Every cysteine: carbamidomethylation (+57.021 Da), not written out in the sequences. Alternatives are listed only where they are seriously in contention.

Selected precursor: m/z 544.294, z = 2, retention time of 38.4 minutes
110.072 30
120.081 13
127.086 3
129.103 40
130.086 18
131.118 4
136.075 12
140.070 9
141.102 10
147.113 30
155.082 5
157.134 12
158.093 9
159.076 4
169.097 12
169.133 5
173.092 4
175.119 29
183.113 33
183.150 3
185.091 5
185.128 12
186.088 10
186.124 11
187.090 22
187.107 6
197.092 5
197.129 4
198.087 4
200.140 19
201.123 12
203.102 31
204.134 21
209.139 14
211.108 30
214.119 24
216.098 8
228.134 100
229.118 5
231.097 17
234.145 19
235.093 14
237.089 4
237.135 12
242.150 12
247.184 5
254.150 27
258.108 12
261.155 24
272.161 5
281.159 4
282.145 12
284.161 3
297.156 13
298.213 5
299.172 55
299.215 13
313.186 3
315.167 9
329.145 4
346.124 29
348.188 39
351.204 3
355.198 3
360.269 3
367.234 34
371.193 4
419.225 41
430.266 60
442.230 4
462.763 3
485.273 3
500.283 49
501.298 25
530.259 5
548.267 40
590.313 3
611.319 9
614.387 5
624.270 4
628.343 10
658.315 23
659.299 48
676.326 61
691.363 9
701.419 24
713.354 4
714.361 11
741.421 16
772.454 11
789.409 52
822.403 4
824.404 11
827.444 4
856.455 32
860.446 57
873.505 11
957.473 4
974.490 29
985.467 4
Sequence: LNALQEASGGK 90%
PTMs: none
Formula: C45H78N14O17
Calculated monoisotopic mass: 1086.5669 Da
Protein's organism: Solanum lycopersicum
Neutral mass: 1086.573 Da
Ion assignments: 129.10 -> y1-H2O; 130.09 -> y1-NH3; 147.11 -> y1; 157.13 -> int AL-CO; 158.09 -> int NA-CO; 159.08 -> int AS; 185.13 -> int AL; 186.09 -> int NA; 186.12 -> y2-H2O; 187.11 -> y2-NH3; 198.09 -> int ASG-H2O; 200.14 -> a2; 204.13 -> y2; 211.11 -> b2-NH3; 216.10 -> int ASG; 228.13 -> b2; 242.15 -> int LQ; 258.11 -> int QE; 261.16 -> y3; 281.16 -> b3-H2O; 282.15 -> b3-NH3; 299.17 -> b3; 313.19 -> int ALQ; 329.15 -> int QEA; 348.19 -> y4; 371.19 -> int LQE; 419.23 -> y5; 442.23 -> int ALQE; 530.26 -> y6-H2O; 548.27 -> y6; 658.32 -> y7-H2O; 659.30 -> y7-NH3; 676.33 -> y7; 789.41 -> y8; 860.45 -> y9; 974.49 -> y10
Probably mixed in: VNTASIAPVSK (2+, m/z 543.81): 214.12 -> b2; 234.15 -> y2; 315.17 -> b3; 430.27 -> y4; 614.39 -> y6; 701.42 -> y7; 772.45 -> y8; 873.51 -> y9

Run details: The origin of the sample is Solanum lycopersicum. Experimental condition: strain: Micro-Tom; material: stamens from 10 mm floral buds. Digestion of the proteins employed trypsin. Instrument used: Q Exactive.